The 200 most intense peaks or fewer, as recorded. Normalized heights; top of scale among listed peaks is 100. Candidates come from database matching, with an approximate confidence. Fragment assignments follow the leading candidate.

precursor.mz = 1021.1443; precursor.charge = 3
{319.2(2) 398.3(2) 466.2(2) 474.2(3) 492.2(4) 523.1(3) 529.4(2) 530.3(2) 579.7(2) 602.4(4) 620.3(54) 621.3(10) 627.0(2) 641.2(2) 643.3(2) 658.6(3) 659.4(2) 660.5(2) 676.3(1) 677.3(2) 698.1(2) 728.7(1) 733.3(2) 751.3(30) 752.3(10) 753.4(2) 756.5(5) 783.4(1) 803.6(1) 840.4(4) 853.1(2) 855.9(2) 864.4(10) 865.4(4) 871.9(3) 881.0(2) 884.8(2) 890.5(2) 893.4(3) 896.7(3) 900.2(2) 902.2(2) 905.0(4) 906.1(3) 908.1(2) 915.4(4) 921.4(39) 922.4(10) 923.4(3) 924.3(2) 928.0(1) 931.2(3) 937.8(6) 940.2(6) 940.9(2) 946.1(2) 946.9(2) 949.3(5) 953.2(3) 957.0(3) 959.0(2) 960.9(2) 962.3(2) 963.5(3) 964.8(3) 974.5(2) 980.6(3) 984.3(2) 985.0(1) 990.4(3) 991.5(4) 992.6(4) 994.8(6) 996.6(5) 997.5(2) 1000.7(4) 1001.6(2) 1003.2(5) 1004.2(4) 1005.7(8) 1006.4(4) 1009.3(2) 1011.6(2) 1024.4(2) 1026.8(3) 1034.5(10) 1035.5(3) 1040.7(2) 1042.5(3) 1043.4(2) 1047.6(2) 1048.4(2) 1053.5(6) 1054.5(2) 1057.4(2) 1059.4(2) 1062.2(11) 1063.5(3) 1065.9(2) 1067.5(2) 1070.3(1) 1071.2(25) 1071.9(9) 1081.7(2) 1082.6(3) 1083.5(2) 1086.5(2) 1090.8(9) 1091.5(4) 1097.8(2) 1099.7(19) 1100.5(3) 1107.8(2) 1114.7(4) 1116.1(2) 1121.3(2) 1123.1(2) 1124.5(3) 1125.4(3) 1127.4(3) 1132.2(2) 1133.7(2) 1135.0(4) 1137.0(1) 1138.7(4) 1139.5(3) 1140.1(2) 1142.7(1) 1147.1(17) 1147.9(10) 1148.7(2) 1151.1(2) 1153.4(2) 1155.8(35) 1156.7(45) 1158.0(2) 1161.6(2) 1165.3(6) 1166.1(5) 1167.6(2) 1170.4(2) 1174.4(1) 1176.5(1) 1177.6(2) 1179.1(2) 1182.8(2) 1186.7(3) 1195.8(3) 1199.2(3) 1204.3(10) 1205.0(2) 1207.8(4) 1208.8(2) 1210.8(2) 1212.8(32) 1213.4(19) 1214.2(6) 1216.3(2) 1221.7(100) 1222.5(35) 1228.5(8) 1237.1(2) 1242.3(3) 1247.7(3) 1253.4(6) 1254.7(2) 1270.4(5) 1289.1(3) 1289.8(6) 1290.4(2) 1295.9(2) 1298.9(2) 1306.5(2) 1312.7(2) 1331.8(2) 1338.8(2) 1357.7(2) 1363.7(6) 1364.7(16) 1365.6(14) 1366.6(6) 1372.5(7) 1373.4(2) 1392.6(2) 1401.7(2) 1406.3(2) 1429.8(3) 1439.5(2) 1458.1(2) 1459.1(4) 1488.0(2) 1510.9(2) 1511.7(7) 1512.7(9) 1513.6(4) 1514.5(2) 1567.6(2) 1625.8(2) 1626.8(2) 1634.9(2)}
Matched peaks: {"620.3": "y6", "621.3": "y6 13C", "733.3": "y7-H2O", "751.3": "y7", "752.3": "y7 13C", "864.4": "y8", "865.4": "y8 13C", "921.4": "y9", "922.4": "y9 13C", "974.5": "y18++", "1005.7": "b18-H2O++", "1034.5": "y10", "1035.5": "y10 13C", "1062.2": "b19-H2O++", "1071.2": "b19++", "1090.8": "b20-H2O++", "1099.7": "b20++", "1147.1": "b21-H2O++", "1155.8": "b21++", "1212.8": "b22-H2O++", "1221.7": "b22++", "1228.5": "b11", "1357.7": "b12"}
Call: GVFHGIENFINEASYMSMIGLMPGFGDK [probable]
Mods: none
Molecular formula: C138H205N33O40S3
Theoretical neutral mass: 3060.4184 Da
Share of listed intensity explained: 42%
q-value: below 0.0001

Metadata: The sample analysed here came from Magallana gigas. Sample details: material: gill mitochondria; extract: phosphoprotein-enriched mitochondrial proteins. Digested with trypsin. Fragments were measured at unit resolution, so match them within 0.5 m/z.